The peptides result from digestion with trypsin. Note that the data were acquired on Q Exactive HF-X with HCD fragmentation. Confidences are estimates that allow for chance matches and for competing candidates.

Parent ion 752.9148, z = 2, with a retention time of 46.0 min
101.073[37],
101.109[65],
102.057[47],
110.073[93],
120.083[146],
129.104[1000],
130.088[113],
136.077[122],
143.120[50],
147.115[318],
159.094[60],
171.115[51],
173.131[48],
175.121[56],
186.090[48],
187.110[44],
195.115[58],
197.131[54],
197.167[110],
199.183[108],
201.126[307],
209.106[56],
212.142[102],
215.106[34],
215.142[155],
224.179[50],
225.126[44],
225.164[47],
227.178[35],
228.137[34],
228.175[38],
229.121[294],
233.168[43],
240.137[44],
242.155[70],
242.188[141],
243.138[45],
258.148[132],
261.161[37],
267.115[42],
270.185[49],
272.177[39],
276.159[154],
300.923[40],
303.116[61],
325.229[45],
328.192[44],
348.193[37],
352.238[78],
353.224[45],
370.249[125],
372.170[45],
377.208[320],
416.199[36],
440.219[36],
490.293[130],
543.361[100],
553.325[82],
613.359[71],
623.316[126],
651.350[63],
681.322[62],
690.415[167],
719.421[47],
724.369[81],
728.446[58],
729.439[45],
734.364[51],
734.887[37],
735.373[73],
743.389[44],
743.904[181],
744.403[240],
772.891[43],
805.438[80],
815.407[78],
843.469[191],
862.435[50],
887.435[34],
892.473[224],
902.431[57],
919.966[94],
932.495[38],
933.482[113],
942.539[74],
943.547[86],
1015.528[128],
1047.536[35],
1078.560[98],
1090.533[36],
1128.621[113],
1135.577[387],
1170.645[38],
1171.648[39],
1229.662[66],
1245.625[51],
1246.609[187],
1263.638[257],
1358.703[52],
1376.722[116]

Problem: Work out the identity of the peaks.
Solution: {"101.073": "imm(Q)", "101.109": "a1", "102.057": "imm(E)", "129.104": "y1-18", "130.088": "y1-17", "147.115": "y1", "159.094": "imm(W)", "173.131": "internal-SL-28", "186.090": "internal-QG", "197.131": "internal-LT-18", "199.183": "internal-LL-28", "201.126": "internal-SL", "215.142": "internal-LT", "224.179": "b2-18", "225.164": "b2-17", "227.178": "internal-LL", "242.155": "internal-IQ", "242.188": "b2", "258.148": "y2-18", "276.159": "y2", "352.238": "b3-18", "353.224": "b3-17", "370.249": "b3", "372.170": "internal-QGW", "377.208": "y3", "490.293": "y4", "613.359": "b5", "623.316": "y11-18^2+", "690.415": "y6", "743.904": "parent-18^2+", "744.403": "parent-17^2+", "805.438": "y7", "815.407": "b7", "892.473": "y8", "1015.528": "b9", "1078.560": "y9", "1128.621": "b10", "1135.577": "y10", "1229.662": "b11", "1245.625": "y11-18", "1246.609": "y11-17", "1263.638": "y11", "1358.703": "b12", "1376.722": "y12"}

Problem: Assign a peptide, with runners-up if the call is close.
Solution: KIQGWSDSLLTEK (99%)

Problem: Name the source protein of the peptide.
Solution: Histidine phosphatase family protein (KII88_04905, A0AB35FZL4, Leuconostoc gelidum), residues 21 to 33; the same sequence is also encoded elsewhere (other genes: 2).

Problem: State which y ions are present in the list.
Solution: y1, y2, y3, y4, y6, y7, y8, y9, y10, y11 and y12.

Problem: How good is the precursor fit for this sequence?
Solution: Theory gives m/z 752.9039; the error is then +14.4 ppm.

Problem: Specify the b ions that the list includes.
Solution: b2, b3, b5, b7, b9, b10, b11 and b12.